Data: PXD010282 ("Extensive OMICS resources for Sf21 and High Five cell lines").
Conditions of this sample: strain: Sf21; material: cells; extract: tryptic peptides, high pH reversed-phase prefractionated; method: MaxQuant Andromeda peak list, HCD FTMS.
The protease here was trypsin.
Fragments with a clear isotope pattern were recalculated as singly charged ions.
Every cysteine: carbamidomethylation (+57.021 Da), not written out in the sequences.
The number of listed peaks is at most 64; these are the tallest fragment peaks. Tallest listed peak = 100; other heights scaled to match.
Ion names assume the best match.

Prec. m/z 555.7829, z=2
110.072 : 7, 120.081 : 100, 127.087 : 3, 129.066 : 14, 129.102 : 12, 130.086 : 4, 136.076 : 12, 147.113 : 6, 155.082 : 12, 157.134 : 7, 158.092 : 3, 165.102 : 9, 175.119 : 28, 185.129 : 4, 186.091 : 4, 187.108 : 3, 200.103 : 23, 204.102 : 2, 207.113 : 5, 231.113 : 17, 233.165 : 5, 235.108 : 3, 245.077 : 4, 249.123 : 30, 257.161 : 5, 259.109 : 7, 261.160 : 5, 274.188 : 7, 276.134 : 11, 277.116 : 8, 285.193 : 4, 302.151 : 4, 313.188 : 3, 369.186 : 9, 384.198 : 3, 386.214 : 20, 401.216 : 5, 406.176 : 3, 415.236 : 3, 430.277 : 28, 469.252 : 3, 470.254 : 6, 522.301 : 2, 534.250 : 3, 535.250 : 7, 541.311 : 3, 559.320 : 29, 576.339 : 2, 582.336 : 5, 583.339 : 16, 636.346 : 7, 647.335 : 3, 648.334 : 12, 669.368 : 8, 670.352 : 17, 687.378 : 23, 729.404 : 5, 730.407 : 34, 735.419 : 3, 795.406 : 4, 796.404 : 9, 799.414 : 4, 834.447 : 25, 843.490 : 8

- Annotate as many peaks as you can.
  120.081 (immonium F), 249.123 (a2), 559.320 (y5), 175.119 (y1), 430.277 (y4), 834.447 (y7), 687.378 (y6), 670.352 (y6-NH3), 276.134 (FQ internal), 277.116 (b2), 669.368 (y6-H2O), 274.188 (y2), 259.109 (b2-H2O), 257.161 (y2-NH3), 158.092 (y1-NH3), 406.176 (b3-H2O), 541.311 (y5-H2O)

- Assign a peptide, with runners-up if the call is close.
  EFFQEGVVR, 99%